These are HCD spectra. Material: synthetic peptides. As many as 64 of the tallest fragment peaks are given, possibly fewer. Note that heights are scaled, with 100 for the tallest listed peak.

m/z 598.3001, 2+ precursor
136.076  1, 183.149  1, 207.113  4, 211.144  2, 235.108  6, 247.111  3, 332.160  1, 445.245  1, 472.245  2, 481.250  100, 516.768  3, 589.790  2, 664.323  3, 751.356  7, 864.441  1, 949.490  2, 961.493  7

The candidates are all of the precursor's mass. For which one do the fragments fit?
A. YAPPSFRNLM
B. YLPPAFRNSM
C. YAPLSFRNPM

Best fit: C

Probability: 0.99
Assignments: 136.076 = Y immonium, 183.149 = internal PL-CO, 207.113 = a2, 211.144 = internal PL, 235.108 = b2, 247.111 = y2, 332.160 = b3, 445.245 = b4, 472.245 = y8-H2O++, 481.250 = y8++, 516.768 = y9++, 589.790 = precursor-NH3++, 664.323 = y5, 751.356 = y6, 864.441 = y7, 949.490 = b8, 961.493 = y8